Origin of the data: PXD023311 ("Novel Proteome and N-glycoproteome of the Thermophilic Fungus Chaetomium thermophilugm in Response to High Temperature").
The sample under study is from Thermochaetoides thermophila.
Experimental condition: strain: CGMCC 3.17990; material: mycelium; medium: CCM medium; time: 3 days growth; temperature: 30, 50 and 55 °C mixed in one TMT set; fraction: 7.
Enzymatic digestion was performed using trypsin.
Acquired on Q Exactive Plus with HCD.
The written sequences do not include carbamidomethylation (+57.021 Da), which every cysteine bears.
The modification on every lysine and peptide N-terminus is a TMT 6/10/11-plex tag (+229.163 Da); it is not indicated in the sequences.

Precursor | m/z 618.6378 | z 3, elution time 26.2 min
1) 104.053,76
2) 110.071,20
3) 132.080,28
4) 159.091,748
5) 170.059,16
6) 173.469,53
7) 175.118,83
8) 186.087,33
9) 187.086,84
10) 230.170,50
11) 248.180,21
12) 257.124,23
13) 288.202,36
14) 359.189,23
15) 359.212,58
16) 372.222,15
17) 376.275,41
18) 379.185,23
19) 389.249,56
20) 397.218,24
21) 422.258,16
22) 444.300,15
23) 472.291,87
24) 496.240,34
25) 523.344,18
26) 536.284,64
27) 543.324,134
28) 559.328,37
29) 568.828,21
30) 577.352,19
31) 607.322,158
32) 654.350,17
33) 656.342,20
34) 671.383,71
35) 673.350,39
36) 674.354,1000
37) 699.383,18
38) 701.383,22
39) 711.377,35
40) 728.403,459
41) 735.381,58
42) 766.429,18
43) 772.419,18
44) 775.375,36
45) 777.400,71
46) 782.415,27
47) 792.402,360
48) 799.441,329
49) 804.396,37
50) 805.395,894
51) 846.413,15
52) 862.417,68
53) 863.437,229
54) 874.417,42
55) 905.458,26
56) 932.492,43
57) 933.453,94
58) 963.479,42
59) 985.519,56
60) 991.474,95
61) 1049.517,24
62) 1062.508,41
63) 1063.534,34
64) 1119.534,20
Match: EISDMWAGQAM[Oxidation]TLR
Est. probability: 0.99
Mods: oxidation on M11
Error: -5.3 ppm
Backbone bonds with an ion: 13 of 13
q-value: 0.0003
From protein: Spermidine synthase-like protein (CTHT_0062570, G0SE62)
Location: 19-32
Protein's organism: Chaetomium thermophilum
Stretches of unproven order: none
Peak identities: immonium M = 104.053 | immonium W = 159.091 | y1 = 175.118 | internal GQ = 186.087 | cleaved tag = 230.170 | internal AGQ = 257.124 | y2 = 288.202 | y6-H2O++ = 359.189 | b1 = 359.212 | y3-NH3 = 372.222 | y3 = 389.249 | a2 = 444.300 | b2 = 472.291 | y4 = 536.284 | y5-CH4SO = 543.324 | b3 = 559.328 | y5 = 607.322 | b4-H2O = 656.342 | y6-CH4SO = 671.383 | b4 = 674.354 | y7-CH4SO = 728.403 | y6 = 735.381 | y7-NH3 = 775.375 | a5 = 777.400 | y7 = 792.402 | y8-CH4SO = 799.441 | b5 = 805.395 | y8-NH3 = 846.413 | y8 = 863.437 | a6 = 963.479 | y9-CH4SO = 985.519 | b6 = 991.474 | y9 = 1049.517 | b7 = 1062.508 | b8 = 1119.534